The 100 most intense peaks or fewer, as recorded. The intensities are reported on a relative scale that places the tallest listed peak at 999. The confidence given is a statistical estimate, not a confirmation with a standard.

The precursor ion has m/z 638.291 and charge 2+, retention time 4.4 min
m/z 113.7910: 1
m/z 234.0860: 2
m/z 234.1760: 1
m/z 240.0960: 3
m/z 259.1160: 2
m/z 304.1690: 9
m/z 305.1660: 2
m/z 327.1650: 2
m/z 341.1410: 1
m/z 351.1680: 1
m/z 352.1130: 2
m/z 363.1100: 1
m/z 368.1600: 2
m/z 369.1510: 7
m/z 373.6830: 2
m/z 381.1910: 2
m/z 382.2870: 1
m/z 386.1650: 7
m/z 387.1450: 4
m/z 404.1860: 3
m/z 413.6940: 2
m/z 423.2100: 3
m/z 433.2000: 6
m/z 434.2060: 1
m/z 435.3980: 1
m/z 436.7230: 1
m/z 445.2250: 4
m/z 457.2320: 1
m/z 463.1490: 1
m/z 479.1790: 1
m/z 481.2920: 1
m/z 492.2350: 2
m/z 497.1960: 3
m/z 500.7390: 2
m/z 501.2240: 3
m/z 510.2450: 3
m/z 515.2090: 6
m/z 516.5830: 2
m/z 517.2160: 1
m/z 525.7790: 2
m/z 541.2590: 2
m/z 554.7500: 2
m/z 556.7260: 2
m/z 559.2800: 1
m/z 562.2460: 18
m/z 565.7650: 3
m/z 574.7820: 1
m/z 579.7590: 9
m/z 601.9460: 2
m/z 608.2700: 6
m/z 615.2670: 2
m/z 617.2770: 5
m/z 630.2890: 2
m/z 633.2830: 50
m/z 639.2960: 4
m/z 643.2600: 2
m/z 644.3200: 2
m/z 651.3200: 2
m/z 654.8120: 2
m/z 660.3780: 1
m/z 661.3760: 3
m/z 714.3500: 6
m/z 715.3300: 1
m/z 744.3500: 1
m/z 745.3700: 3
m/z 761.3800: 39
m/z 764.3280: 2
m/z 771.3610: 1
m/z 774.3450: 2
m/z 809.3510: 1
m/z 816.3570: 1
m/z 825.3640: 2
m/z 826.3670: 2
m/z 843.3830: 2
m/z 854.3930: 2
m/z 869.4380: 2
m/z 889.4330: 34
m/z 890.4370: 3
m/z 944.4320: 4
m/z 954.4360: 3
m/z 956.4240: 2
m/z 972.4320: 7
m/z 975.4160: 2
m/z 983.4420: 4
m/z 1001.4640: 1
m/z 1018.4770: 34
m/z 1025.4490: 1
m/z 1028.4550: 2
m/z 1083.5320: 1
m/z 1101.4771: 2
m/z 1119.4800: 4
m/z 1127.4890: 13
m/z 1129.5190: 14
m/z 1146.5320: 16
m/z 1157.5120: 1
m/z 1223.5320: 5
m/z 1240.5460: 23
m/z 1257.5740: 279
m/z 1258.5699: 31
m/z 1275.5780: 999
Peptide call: EQEQKAEEER
Est. probability: 90%
Could also be: nothing close
Mods: none; Chemical formula: C50H82N16O23; Theoretical neutral mass: 1274.5739 Da; Bonds covered: 9 of 9; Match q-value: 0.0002; Precursor neutral mass: 1274.567 Da; Residues the ladder does not order: none
Peak assignments:
mz,ion
433.2000,y3
562.2460,y4
633.2830,y5
761.3800,y6
381.1910,y6++
889.4330,y7
445.2250,y7++
1018.4770,y8
1146.5320,y9
387.1450,b3
515.2090,b4
843.3830,b7
972.4320,b8
1101.4771,b9
615.2670,y5-H2O
744.3500,y6-NH3
500.7390,y8-H2O++
501.2240,y8-NH3++
1129.5190,y9-NH3
240.0960,b2-H2O
497.1960,b4-H2O
825.3640,b7-H2O
944.4320,a8
1275.5780,prec
434.2060,y3 isotope
826.3670,b7-H2O isotope
890.4370,y7 isotope

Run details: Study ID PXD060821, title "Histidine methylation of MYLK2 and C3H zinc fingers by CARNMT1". Species listed for the study: Caenorhabditis elegans and Homo sapiens. Sample details: strain: Flp-In T-REx 293 (HEK293-derived). The protein sample was treated with trypsin for digestion. The instrument in this experiment was timsTOF Pro.